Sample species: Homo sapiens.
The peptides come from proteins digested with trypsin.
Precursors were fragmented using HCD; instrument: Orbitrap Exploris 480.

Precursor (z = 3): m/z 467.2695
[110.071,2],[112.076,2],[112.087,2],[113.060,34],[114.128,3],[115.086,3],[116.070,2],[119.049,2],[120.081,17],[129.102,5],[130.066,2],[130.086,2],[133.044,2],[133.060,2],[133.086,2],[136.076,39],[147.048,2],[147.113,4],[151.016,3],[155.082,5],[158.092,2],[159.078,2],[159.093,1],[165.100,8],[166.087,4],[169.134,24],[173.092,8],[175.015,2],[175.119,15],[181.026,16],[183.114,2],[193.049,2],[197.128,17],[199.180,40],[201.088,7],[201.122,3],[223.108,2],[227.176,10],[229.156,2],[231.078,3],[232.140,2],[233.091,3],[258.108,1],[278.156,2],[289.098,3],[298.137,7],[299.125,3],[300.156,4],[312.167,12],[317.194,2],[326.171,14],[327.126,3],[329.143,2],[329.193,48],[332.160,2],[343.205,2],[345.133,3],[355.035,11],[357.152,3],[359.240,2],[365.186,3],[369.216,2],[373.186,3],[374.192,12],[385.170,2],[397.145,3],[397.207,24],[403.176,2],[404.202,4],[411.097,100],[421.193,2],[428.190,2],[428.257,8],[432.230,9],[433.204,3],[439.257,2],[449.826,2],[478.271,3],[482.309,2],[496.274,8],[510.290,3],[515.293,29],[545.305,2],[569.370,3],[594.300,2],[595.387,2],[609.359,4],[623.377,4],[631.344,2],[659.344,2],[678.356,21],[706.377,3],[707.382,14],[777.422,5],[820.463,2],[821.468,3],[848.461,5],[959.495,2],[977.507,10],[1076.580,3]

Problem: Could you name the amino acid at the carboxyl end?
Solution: Arginine (R).

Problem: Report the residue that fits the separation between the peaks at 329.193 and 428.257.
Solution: Measured gap 99.064 versus residue mass 99.068: a match to valine (V).

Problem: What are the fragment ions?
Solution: 112.09 imm(R-17), 136.08 imm(Y), 158.09 y1-17, 165.10 y3^2+, 175.12 y1, 199.18 a2, 227.18 b2, 232.14 y2, 300.16 VEA internal, 312.17 y3-17, 326.17 PVE internal, 329.19 y3, 397.21 PVEA internal, 428.26 y4, 439.26 LPVE internal, 496.27 PVEAV internal, 515.29 y5, 623.38 b6, 659.34 PVEAVY internal, 678.36 y6, 777.42 y7, 848.46 y8, 959.50 y9-18, 977.51 y9, 1076.58 y10

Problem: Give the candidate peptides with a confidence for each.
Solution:
#1 LLPVEAVYSVPGR [99%]

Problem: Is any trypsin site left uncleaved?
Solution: It has none.

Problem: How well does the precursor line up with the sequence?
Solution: The calculated value is m/z 467.2696, and the resulting error is -0.3 ppm.

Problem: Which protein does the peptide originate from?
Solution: Elongation factor Tu, mitochondrial (TUFM, P49411), residues 262 to 274.

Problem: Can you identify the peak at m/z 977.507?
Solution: The annotation at m/z 977.507 is y9, which stands for the last 9 residues (EAVYSVPGR), charge 1+.